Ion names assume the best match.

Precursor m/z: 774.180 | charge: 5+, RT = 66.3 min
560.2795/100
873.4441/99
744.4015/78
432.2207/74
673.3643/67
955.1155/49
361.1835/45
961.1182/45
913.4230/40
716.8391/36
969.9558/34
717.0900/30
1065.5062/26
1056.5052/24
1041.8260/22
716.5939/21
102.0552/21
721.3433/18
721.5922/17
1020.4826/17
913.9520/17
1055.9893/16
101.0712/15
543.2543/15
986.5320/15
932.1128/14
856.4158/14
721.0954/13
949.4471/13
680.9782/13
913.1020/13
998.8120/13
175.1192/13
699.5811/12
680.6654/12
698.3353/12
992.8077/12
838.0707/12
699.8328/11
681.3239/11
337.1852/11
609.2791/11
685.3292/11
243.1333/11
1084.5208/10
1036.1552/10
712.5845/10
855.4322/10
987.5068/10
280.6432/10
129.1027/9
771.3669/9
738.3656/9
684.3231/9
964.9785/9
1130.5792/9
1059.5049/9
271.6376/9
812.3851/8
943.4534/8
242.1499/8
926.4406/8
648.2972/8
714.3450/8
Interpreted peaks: y1 at 175.12, y3 at 361.18, y4 at 432.22, y5 at 560.28, y5^2+ at 280.64, y6 at 673.36, y6^2+ at 337.19, y7 at 744.40, y8 at 873.44, y9 at 986.53, y11 at 1130.58, y19^2+ at 964.98, b11^2+ at 648.30, b14^2+ at 812.39, b16^2+ at 913.42, b16^3+ at 609.28, b17^2+ at 969.96, b18^2+ at 1020.48, b19^2+ at 1055.99, b20^2+ at 1084.52, b23^3+ at 838.07, b25^3+ at 913.10, b26^3+ at 932.11, b27^3+ at 961.12, b28^3+ at 998.81, b29^3+ at 1041.83, b30^3+ at 1065.51, y5-17 at 543.25, y5-18^2+ at 271.64, y8-18 at 855.43, y8-17 at 856.42, b8-18 at 949.45, int LQ at 242.15, int IE at 243.13, immonium Q at 101.07, immonium E at 102.06
Top candidate: MATHFEHLAEQAKESDITAGKDTPQGSIEALQAGER (confident, 99%)
PTMs: none; Calculated monoisotopic mass: 3865.8541 Da; Share of listed intensity explained: 69%; Bonds covered: 18 of 35; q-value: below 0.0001; Order taken from the database: M1-Q11, A12-E14, S15-D16, K21-T23, P24-Q25, G34-E35

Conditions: Conditions of this sample: material: tempeh; extract: SDS lysate, S-Trap tryptic peptides. The protease used was trypsin. Mass spectrometer: Orbitrap Exploris 480. Fragmentation method: HCD.